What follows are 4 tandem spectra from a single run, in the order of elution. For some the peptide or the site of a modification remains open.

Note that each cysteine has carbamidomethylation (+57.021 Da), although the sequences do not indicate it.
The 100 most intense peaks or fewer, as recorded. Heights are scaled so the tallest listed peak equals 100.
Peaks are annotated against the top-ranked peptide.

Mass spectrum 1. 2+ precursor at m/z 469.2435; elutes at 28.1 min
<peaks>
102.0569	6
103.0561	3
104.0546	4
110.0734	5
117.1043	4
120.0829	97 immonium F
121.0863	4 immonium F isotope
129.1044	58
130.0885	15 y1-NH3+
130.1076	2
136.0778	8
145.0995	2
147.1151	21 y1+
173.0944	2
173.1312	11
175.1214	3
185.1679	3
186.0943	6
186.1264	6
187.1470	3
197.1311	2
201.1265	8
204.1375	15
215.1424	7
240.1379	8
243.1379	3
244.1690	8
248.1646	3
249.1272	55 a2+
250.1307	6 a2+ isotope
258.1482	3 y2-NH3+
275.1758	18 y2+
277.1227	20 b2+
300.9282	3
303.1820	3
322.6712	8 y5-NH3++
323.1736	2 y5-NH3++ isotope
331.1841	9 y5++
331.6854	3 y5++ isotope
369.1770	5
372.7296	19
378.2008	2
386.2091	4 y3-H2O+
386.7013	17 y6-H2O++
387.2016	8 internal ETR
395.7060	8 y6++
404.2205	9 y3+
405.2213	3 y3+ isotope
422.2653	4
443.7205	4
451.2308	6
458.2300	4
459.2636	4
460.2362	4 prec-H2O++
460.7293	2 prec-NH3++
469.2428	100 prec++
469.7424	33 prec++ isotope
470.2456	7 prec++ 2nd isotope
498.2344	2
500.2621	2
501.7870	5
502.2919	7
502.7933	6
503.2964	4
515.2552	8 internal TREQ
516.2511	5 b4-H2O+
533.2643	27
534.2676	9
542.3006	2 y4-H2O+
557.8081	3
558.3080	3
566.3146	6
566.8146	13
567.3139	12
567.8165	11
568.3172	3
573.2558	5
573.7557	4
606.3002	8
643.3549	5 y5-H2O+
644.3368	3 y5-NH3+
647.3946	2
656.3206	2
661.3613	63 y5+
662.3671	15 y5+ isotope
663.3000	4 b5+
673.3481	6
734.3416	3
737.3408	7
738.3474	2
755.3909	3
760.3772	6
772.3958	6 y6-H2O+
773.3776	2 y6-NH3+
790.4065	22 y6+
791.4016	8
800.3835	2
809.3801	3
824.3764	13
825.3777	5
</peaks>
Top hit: FETREQK
Reliability: 45%

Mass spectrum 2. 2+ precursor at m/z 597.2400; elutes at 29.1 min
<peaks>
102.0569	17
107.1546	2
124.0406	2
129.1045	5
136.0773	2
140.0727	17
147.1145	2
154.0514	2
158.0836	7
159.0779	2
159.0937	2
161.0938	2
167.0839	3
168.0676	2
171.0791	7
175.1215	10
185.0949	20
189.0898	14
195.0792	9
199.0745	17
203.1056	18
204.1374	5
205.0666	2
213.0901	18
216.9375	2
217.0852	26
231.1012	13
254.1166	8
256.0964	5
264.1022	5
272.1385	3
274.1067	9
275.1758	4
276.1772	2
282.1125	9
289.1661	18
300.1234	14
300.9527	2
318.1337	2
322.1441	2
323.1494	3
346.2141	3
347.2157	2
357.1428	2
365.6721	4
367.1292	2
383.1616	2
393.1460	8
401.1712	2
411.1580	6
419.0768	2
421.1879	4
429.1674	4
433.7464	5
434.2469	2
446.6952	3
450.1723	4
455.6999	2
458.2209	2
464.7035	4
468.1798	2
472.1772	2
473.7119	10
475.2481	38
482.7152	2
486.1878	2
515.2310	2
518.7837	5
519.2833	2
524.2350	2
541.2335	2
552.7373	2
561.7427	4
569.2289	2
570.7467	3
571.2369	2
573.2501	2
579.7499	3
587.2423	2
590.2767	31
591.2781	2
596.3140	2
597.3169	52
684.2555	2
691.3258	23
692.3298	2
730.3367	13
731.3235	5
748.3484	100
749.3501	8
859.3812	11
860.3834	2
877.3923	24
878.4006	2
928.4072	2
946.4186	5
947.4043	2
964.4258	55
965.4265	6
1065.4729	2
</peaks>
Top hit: unidentified

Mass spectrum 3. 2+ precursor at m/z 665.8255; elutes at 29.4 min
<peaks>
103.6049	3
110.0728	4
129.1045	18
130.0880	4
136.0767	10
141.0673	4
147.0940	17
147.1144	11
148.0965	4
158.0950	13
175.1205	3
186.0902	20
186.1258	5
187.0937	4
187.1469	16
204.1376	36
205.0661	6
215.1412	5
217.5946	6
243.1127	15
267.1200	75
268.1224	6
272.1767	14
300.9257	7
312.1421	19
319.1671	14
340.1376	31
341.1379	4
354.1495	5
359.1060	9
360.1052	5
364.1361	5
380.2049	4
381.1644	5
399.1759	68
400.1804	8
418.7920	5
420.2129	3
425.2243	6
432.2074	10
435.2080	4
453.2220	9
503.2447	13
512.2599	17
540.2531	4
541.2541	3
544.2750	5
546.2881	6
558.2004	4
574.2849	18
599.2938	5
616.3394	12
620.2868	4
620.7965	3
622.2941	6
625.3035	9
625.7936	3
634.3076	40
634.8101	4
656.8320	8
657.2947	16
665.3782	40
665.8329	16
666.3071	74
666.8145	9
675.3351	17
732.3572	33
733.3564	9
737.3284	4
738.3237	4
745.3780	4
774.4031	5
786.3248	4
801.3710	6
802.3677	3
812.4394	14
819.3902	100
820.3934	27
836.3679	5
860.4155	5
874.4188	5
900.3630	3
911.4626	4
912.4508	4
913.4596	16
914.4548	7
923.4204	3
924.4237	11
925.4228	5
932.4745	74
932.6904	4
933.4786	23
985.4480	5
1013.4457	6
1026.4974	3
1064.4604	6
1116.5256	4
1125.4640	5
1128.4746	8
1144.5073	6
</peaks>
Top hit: unidentified

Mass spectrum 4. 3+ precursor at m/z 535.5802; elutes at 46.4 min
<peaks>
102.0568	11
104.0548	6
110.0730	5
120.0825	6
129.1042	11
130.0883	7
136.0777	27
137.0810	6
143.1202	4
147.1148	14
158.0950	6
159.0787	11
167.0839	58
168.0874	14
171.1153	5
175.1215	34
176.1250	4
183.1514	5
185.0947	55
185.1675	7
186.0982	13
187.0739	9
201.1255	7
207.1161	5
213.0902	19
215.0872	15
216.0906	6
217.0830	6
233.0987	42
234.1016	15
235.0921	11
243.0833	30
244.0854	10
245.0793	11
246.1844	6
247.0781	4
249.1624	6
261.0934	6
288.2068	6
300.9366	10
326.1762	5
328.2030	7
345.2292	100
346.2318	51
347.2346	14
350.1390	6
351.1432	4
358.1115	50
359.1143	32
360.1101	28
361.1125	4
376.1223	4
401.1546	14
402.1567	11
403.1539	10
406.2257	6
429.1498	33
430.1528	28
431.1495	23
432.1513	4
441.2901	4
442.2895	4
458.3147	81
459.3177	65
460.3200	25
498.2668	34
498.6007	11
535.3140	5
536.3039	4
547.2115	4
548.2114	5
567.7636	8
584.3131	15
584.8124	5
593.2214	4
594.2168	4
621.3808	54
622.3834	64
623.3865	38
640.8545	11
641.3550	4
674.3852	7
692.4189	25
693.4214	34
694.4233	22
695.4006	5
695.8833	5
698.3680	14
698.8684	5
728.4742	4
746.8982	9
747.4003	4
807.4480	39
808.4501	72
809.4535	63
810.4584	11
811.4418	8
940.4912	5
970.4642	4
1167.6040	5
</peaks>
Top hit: no reliable match

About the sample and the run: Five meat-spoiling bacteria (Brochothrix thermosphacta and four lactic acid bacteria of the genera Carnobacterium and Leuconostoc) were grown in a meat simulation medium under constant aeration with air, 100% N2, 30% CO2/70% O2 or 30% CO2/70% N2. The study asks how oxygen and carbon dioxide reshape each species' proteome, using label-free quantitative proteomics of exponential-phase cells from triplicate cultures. Conditions of this sample: material: bacterial cells; medium: meat simulation medium; time: exponential growth phase. Protein digestion was performed with trypsin. Mass spectrometer: Q Exactive HF-X. Fragmentation method: HCD.